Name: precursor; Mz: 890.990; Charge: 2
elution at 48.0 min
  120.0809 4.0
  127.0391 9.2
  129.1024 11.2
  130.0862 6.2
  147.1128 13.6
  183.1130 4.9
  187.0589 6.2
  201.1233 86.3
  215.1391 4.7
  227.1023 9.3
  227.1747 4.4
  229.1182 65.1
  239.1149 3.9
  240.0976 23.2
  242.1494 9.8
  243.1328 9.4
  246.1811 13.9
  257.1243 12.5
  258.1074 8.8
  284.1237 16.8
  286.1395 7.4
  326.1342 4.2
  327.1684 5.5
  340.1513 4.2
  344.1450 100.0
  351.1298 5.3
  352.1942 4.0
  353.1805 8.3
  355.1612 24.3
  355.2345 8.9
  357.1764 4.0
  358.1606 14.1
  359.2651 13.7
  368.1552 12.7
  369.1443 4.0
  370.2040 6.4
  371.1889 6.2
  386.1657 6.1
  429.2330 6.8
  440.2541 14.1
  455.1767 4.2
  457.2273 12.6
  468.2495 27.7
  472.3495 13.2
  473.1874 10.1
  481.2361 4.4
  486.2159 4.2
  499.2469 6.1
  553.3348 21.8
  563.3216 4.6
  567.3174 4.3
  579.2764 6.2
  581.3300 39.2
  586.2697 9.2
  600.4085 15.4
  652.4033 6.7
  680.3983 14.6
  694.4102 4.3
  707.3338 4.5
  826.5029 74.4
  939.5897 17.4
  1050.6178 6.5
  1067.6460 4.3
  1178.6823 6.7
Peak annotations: y1+ +K 147.1128; y2+ +V 246.1811; y3+ +L 359.2651; y4+ +L 472.3495; y6+ +GA 600.4085; y8+ +PE 826.5029; y9+ +L 939.5897; y10+ +Q 1067.6460; b2+ +DI 229.1182; b3+ +D 344.1450; b4+ +L 457.2273; b5+ +E 586.2697; y1-H2O+ 129.1024; y1-NH3+ 130.0862; y10-NH3+ 1050.6178; y11-NH3+ 1178.6823; b3-H2O+ 326.1342; a2+ 201.1233; a4+ 429.2330; internal LE-CO 215.1391; internal PE 227.1023; internal LL 227.1747; internal EQ-H2O 240.0976; internal QL 242.1494; internal LE 243.1328; internal QQ 257.1243; internal EQ 258.1074; internal PEG 284.1237; internal DLE-H2O 340.1513; internal PEGA 355.1612; internal GALL 355.2345; internal DLE 358.1606; internal EQQ-H2O 368.1552; internal EQQ 386.1657; internal DLEQ 486.2159; internal LEQQ 499.2469; internal PEGALL 581.3300
Possible peptides:
1. DIDLEQQLPEGALLVK (confidence 99%)
Mods: none
Formula: C79H133N19O27
Backbone bonds with an ion: 12 of 15
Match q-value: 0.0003
Protein match: NAD(P)-binding protein (AA0117_g3303, A0A177DAL1)
Residues: 29-44
Stretches of unproven order: D1-I2, P9-E10, G11-A12

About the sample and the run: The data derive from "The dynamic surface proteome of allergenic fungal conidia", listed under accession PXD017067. Recorded for this sample: organism: Alternaria alternata; material: resting conidia. Proteins were cut into peptides with trypsin. Spectrometer: Q Exactive.